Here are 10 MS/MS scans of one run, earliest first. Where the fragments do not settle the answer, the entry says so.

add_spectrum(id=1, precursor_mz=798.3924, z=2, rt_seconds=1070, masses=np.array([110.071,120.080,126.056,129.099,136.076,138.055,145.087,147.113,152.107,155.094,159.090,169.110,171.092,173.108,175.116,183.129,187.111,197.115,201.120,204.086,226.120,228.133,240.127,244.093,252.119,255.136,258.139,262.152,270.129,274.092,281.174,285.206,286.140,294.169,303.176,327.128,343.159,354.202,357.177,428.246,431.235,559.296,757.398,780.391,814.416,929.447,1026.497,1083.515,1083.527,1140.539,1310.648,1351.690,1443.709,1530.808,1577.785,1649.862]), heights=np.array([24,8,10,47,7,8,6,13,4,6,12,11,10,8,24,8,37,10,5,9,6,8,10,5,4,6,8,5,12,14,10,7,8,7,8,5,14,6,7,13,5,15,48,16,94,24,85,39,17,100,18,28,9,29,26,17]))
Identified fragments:
- y(1)+, 175.116
- y(3)+, 303.176
- y(4)+, 431.235
- y(6)+, 559.296
- y(8)+, 757.398
- y(9)+, 814.416
- y(10)+, 929.447
- y(11)+, 1026.497
- y(12)+, 1083.515
- y(13)+, 1140.539
- y(15)+, 1310.648
- b(3)+, 286.140
- b(4)+, 343.159
- internal GLG, 228.133
- internal GGPN[+0.9840], 327.128
Candidates:
1. GEVGLGGPN[+0.9840]GPTGAQGAR (near certain, 99%)
Calculated monoisotopic mass: 1594.7699 Da
Share of listed intensity explained: 49%

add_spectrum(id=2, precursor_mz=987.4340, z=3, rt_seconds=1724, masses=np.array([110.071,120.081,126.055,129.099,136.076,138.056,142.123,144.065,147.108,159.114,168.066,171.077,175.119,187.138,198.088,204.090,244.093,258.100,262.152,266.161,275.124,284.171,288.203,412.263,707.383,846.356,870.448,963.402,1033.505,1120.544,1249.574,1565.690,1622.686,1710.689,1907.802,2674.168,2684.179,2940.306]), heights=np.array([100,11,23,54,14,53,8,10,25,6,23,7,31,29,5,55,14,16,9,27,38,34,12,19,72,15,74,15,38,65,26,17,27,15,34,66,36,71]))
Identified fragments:
- y(1)+, 175.119
- y(2)+, 288.203
- y(7)+, 707.383
- y(8)+, 870.448
- y(9)+, 1033.505
- y(10)+, 1120.544
- y(11)+, 1249.574
- y(14)+, 1565.690
- Imm-Y, 136.076
Candidates:
1. RVTIGGDDSKC[+45.9877]SENDSESYYGYAGALR selected as M+1 (very likely, 90%)
Calculated monoisotopic mass: 2958.2760 Da
Share of listed intensity explained: 29%

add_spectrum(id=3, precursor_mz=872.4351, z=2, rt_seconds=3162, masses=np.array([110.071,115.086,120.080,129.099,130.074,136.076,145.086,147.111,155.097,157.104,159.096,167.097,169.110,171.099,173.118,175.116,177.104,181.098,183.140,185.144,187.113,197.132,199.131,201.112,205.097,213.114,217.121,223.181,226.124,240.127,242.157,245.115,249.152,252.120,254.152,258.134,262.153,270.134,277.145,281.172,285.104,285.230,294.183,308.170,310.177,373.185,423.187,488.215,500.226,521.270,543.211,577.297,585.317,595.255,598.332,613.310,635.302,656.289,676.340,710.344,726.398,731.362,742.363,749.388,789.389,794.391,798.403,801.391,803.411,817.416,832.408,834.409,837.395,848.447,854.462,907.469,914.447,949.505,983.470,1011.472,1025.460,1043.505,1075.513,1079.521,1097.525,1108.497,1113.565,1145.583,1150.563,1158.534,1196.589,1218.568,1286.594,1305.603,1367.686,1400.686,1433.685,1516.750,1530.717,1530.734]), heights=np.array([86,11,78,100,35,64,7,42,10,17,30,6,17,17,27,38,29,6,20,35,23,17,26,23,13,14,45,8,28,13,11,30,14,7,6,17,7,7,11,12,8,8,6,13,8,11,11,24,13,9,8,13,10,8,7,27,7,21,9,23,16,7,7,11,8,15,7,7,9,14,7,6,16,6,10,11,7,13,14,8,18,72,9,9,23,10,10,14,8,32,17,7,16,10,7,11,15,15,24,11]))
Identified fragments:
- y(1)+, 147.111
- y(2)+, 310.177
- y(7)+, 817.416
- y(9)+, 1043.505
- y(10)+, 1158.534
- y(11)+, 1286.594
- y(13)+, 1530.717
- internal PFQ, 373.185
- internal PFQD, 488.215
- Imm-F, 120.080
- Imm-Y, 136.076
Candidates:
1. LVPFQDPESSYGLYK selected as M+1 (very likely, 90%)
Calculated monoisotopic mass: 1741.8563 Da
Share of listed intensity explained: 22%

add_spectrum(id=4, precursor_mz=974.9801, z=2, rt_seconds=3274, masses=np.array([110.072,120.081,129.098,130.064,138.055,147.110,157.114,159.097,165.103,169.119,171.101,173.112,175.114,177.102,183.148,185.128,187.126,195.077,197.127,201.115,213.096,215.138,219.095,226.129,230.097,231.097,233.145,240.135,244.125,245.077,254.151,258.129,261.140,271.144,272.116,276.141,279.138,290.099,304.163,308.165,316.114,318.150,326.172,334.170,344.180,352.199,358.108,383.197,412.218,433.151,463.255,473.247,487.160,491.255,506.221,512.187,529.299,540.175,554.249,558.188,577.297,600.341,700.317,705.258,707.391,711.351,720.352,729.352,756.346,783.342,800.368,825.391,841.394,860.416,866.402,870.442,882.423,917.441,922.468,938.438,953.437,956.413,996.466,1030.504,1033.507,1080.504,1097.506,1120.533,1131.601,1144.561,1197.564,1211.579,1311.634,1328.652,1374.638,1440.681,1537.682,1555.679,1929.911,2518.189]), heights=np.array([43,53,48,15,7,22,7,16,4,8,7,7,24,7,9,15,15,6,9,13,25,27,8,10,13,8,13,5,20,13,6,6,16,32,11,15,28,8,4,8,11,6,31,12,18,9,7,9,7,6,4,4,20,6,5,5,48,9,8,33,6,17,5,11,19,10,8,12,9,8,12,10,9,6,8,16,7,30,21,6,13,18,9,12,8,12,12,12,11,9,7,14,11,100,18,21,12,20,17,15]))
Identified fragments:
- y(1)+, 147.110
- y(8)+, 938.438
- b(2)+, 245.077
- b(9)+, 1097.506
- b(11)+, 1311.634
- b(12)+, 1440.681
- b(9)-NH3+, 1080.504
Candidates:
1. EDLLGRYYSLTEMTEK selected as M+1 (toss-up, 60%)
2. none of these (toss-up, 40%)

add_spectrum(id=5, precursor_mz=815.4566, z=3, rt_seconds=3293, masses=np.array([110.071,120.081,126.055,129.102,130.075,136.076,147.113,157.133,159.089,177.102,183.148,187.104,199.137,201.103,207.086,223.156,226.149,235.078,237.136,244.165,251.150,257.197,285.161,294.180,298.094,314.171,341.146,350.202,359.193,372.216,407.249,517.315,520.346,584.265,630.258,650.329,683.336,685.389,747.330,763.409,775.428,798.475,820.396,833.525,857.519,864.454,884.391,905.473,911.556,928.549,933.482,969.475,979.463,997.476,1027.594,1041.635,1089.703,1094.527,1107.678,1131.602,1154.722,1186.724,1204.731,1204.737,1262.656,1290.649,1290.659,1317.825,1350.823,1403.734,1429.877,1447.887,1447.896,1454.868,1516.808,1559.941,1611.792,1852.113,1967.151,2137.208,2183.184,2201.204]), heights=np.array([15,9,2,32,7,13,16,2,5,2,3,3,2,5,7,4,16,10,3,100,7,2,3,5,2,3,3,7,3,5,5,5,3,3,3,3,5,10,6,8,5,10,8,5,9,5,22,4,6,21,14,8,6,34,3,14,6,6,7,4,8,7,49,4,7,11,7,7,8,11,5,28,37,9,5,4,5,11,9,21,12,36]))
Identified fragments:
- y(1)+, 147.113
- y(2)+, 244.165
- y(3)+, 359.193
- y(7)+, 857.519
- y(8)+, 928.549
- y(9)+, 1041.635
- y(10)+, 1154.722
- y(12)+, 1350.823
- y(13)+, 1447.887
- b(2)+, 235.078
- b(7)+, 747.330
- b(8)+, 884.391
- b(9)+, 997.476
- b(10)+, 1094.527
- b(12)+, 1290.649
- b(13)+, 1403.734
- b(14)+, 1516.808
- b(20)+, 2201.204
- y(1)-H2O+, 129.102
- y(13)-H2O+, 1429.877
- b(6)-CH4SO+, 584.265
- b(6)-H2O+, 630.258
- b(7)-CH4SO+, 683.336
- b(8)-CH4SO+, 820.396
- b(9)-CH4SO+, 933.482
- b(9)-H2O+, 979.463
- b(20)-CH4SO+, 2137.208
- b(20)-H2O+, 2183.184
- a(9)+, 969.475
- a(12)+, 1262.656
- internal HL-CO, 223.156
- internal VH, 237.136
- internal HL, 251.150
- internal KK, 257.197
- internal PPV, 294.180
- internal LAE, 314.171
- internal PPVIL, 520.346
- Imm-H, 110.071
Candidates:
1. M[+15.9949]SN[+0.9840]GQLVHLPPVILAELKKDPK (very likely, 85%)
2. M[+15.9949]SNGQ[+0.9840]LVHLPPVILAELKKDPK (long shot, 10%)
Too few site-determining ions to place the modification firmly.
Calculated monoisotopic mass: 2443.3509 Da
Share of listed intensity explained: 61%

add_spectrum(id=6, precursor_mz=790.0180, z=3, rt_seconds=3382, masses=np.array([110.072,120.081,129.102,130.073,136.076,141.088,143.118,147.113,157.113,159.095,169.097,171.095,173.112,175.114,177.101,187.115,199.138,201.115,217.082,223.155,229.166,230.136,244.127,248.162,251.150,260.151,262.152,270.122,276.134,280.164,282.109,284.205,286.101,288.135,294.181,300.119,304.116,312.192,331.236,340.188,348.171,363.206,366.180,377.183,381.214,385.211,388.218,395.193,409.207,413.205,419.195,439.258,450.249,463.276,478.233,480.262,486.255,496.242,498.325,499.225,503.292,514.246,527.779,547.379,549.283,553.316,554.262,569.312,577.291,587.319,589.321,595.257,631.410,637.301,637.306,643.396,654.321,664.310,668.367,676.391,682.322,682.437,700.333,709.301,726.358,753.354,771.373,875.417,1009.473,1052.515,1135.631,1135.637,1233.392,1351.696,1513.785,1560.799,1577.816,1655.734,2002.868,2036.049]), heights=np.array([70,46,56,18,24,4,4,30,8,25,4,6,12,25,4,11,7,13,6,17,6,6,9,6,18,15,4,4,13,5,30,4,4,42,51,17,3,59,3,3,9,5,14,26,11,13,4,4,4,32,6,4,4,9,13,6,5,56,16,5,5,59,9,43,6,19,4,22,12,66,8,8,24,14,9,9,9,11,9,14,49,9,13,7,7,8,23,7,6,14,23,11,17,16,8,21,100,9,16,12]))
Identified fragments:
- y(1)+, 147.113
- y(2)+, 248.162
- y(4)+, 450.249
- y(6)+, 668.367
- y(10)+, 1135.637
- y(17)+, 2002.868
- b(2)+, 251.150
- b(3)+, 366.180
- b(6)+, 709.301
- b(10)+, 1233.392
- y(1)-H2O+, 129.102
- y(5)-H2O+, 503.292
- b(3)-H2O+, 348.171
- a(2)+, 223.155
- Imm-H, 110.072
- Imm-F, 120.081
Candidates:
1. HLDPDMC[+45.9877]DMEPKELFATTTK (toss-up, 50%)
2. none of these (toss-up, 50%)

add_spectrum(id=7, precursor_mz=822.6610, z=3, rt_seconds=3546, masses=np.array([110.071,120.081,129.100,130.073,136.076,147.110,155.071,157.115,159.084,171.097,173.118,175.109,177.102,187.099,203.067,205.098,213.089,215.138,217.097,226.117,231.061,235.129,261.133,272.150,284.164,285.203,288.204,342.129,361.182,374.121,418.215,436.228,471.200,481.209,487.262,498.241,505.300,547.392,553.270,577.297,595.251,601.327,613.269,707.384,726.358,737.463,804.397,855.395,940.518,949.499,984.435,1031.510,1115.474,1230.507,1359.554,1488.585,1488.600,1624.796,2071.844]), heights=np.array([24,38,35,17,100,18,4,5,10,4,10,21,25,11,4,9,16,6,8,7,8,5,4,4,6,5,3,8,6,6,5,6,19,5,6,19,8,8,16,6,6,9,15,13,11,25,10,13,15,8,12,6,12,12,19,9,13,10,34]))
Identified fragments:
- y(3)+, 361.182
- y(4)+, 498.241
- y(5)+, 613.269
- y(6)+, 726.358
- y(7)+, 855.395
- y(8)+, 984.435
- y(9)+, 1115.474
- y(10)+, 1230.507
- y(11)+, 1359.554
- y(12)+, 1488.585
- y(17)+, 2071.844
- b(2)+, 231.061
- y(4)-NH3+, 481.209
- y(5)-H2O+, 595.251
- a(2)+, 203.067
- internal PDE, 342.129
- internal DEE, 374.121
- Imm-H, 110.071
- Imm-Y, 136.076
Candidates:
1. DDYPDEELEEDMEEIDHGER selected as M+1 (near certain, 99%)
Calculated monoisotopic mass: 2463.9496 Da
Share of listed intensity explained: 42%

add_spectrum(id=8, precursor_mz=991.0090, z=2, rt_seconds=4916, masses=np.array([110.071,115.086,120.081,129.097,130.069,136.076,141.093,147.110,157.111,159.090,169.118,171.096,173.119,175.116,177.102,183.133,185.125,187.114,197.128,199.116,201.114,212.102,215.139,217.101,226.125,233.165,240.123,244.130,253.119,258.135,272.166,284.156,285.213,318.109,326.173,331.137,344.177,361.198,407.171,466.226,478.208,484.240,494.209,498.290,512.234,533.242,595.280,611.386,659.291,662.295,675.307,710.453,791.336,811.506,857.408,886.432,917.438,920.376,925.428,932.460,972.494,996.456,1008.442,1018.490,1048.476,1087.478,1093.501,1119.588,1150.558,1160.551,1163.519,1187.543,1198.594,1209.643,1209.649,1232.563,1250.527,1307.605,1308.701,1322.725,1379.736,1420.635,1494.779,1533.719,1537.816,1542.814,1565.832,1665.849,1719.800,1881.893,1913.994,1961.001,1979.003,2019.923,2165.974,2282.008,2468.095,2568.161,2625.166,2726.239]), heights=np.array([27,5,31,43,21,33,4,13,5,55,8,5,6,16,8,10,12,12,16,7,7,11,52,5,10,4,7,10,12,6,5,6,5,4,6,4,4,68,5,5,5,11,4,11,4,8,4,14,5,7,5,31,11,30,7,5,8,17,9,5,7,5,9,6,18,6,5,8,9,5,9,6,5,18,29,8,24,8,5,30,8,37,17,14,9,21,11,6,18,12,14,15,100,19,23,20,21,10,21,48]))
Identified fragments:
- y(2)+, 253.119
- y(5)+, 659.291
- b(6)+, 611.386
- b(7)+, 710.453
- b(8)+, 811.506
- b(12)+, 1209.649
- b(13)+, 1322.725
- b(15)+, 1542.814
- y(4)-H2O+, 478.208
- internal GWS, 331.137
- internal YGW, 407.171
- internal PEDGI, 512.234
- Imm-F, 120.081
- Imm-Y, 136.076
- Imm-W, 159.090
Candidates:
1. KGAQIIVTPEDGIYGWSF (very likely, 85%)
2. none of these (long shot, 15%)
Calculated monoisotopic mass: 1979.9993 Da
Share of listed intensity explained: 22%
Termini: one end was not made by the enzyme

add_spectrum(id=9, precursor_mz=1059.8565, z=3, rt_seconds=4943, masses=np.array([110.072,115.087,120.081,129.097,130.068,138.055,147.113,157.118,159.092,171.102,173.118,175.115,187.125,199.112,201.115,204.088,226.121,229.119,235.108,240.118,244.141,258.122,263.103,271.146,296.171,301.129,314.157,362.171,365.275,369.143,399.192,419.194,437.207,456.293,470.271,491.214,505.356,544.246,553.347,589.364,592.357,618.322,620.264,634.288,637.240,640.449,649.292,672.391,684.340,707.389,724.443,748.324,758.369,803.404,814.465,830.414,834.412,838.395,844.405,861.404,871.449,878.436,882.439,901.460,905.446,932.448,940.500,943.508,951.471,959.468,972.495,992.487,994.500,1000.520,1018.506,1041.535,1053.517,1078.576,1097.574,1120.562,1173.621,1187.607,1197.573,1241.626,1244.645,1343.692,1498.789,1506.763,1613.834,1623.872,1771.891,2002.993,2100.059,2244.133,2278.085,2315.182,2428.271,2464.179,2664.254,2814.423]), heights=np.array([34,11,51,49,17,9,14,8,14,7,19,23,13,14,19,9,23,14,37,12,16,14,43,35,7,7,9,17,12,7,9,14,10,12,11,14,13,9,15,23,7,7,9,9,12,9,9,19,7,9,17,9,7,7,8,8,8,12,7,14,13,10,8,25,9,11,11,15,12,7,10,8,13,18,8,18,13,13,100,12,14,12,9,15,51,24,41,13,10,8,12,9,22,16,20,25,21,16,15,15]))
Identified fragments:
- y(1)+, 147.113
- y(6)+, 672.391
- y(8)+, 901.460
- y(9)+, 1000.520
- y(10)+, 1097.574
- y(11)+, 1244.645
- y(12)+, 1343.692
- y(18)+, 2002.993
- b(2)+, 263.103
- b(3)+, 362.171
- b(4)+, 491.214
- b(5)+, 620.264
- b(6)+, 748.324
- b(7)+, 861.404
- b(8)+, 932.448
- b(15)-NH3++, 844.405
- a(2)+, 235.108
- precursor-H2O+++, 1053.517
- Imm-H, 110.072
- Imm-F, 120.081
Candidates:
1. DFVEEQLAEIADTKDQ[+0.9840]VFPVNDGFHALK selected as M+1 (very likely, 90%)
Calculated monoisotopic mass: 3175.5350 Da
Share of listed intensity explained: 33%

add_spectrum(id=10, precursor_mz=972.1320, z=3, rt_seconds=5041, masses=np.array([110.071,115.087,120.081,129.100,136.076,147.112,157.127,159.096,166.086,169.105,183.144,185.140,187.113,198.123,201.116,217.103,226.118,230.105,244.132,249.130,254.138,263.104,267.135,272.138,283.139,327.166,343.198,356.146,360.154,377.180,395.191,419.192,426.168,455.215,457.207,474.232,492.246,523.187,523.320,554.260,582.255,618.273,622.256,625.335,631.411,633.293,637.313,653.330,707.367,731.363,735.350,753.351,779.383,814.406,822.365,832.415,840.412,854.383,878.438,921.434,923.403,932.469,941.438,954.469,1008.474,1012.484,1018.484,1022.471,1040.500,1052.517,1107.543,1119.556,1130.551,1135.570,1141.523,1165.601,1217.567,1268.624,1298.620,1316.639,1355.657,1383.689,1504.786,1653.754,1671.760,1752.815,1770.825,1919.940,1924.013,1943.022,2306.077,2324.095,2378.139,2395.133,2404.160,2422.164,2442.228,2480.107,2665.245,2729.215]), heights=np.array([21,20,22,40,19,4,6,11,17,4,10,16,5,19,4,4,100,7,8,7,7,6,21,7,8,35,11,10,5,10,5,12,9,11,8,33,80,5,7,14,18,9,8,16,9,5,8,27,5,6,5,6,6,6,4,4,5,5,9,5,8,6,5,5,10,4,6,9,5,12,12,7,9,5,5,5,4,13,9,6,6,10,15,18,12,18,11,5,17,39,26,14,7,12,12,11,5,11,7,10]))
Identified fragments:
- y(14)+, 1671.760
- b(2)++, 129.100
- y(6)-NH3+, 633.293
- y(14)-H2O+, 1653.754
- b(9)-H2O+, 1040.500
- Imm-Y, 136.076
Candidates:
1. KKNDVTEDQGQYEDPQYIISTSAER (long shot, 20%)
2. YNVQFLGSVEVPYHQGN[+0.9840]GILC[+45.9877]AAMQK selected as M+1 (long shot, 15%)
3. none of these (likely, 65%)

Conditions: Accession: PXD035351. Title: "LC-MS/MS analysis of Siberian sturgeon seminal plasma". Sample: Acipenser baerii. Seminal plasma by double centrifugation, 3 kDa concentration; TCEP reduction, MMTS alkylation, trypsin digestion, HLB desalting; Evosep One with C18 column, Orbitrap Exploris 480 DDA HCD, four MS1 ranges (350-600, 600-800, 800-1400, 350-1400 m/z). The sample: material: seminal plasma; treatment: LH-RH injection. Enzyme used for proteolysis: trypsin. MS/MS acquired on Orbitrap Exploris 480.